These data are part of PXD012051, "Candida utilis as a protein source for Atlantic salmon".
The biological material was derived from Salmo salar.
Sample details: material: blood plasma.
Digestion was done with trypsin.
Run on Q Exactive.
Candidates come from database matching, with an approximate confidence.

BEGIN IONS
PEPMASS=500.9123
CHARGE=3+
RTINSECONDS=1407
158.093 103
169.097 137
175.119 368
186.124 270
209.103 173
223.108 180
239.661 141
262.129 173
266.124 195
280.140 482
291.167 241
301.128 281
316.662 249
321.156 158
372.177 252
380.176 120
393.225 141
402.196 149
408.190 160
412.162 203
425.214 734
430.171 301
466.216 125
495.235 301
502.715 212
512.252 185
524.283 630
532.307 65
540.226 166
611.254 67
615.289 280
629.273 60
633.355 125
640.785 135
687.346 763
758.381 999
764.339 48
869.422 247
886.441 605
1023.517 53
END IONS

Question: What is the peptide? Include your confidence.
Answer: GKEYHQAYVSYR
Probability: 99%
Not ruled out: none in contention

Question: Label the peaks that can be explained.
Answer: {"y1-NH3": 158.093, "b2-NH3": 169.097, "y1": 175.119, "b2": 186.124, "int(HQ)": 266.124, "int(YH)": 301.128, "y2-NH3": 321.156, "b6(2+)": 372.177, "y3-NH3": 408.190, "int(EYH-H2O)": 412.162, "y3": 425.214, "int(EYH)": 430.171, "precursor-NH3(3+)": 495.235, "y8(2+)": 512.252, "y4": 524.283, "b5": 615.289, "y5": 687.346, "y6": 758.381, "y7-NH3": 869.422, "y7": 886.441}

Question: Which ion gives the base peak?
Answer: At m/z 758.381: y6, corresponding to the last 6 residues (AYVSYR), charge 1+.

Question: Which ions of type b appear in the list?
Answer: b2, b5 and b6.

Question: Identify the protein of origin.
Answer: Alpha-2-macroglobulin isoform X2 (LOC106612536, A0ABM3FAW6), residues 706 to 717.

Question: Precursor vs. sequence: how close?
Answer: The computed m/z is 500.9125; the error is therefore -0.4 ppm.